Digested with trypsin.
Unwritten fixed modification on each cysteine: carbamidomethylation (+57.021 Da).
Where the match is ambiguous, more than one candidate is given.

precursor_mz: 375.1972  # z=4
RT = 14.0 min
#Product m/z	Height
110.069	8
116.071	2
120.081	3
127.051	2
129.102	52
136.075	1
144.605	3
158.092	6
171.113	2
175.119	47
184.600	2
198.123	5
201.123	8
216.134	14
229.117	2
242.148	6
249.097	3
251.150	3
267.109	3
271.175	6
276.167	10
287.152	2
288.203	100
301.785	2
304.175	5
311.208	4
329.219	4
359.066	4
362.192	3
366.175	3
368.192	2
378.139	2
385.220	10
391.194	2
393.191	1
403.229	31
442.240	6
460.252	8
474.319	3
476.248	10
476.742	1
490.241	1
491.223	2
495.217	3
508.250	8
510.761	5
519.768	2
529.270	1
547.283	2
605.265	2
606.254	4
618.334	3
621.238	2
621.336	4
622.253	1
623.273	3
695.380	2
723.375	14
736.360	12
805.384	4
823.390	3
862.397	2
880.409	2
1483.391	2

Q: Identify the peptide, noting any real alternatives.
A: SKLQEHIDSGDLR
Probability correct: 98%

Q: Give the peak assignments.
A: 110.069 (imm. H), 144.605 (y2(2+)), 158.092 (y1-NH3), 175.119 (y1), 198.123 (b2-H2O), 201.123 (internal ID-CO), 216.134 (b2), 229.117 (internal ID), 242.148 (internal LQ), 249.097 (internal EH-H2O), 251.150 (internal HI), 267.109 (internal EH), 271.175 (y2-NH3), 288.203 (y2), 311.208 (b3-H2O), 329.219 (b3), 362.192 (b6(2+)), 366.175 (internal HID), 385.220 (y3-H2O), 403.229 (y3), 442.240 (y4-H2O), 460.252 (y4), 476.248 (b8(2+)), 495.217 (internal EHID), 508.250 (internal LQEH), 510.761 (b9-H2O(2+)), 519.768 (b9(2+)), 529.270 (y5-H2O), 547.283 (y5), 695.380 (a6), 723.375 (b6)

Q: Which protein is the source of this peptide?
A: TauD/TfdA-like domain-containing protein (SMACR_05898, A0A8S9A128), residues 767 to 779.

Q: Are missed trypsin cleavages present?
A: Uncut after K2; total 1.

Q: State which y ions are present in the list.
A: y1, y2, y3, y4 and y5.